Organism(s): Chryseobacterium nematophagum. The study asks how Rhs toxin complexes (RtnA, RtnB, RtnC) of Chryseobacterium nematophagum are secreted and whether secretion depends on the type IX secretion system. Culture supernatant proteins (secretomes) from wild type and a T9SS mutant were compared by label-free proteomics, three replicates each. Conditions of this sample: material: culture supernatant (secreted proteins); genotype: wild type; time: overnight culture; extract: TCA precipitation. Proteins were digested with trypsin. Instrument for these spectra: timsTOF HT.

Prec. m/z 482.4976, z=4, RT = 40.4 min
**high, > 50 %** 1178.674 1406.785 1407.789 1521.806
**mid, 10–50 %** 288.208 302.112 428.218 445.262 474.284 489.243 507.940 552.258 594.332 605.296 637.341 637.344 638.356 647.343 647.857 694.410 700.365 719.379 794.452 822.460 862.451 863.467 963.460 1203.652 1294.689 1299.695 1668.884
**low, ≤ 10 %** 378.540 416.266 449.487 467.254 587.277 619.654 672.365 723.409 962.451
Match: NGSFDIDDRISLGSKFR (confidence 0.90)
PTMs: none; Theoretical neutral mass: 1925.9595 Da; Intensity explained: 47%; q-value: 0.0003
Matched peaks: 1521.806: y13+, 1407.789: y12+ iso1, 1178.674: y10+, 1406.785: y12+, 647.343: y11++, 1668.884: y14+, 594.332: y5+, 507.940: y13+++, 638.356: y11-H2O++, 794.452: y7+, 445.262: y8-H2O++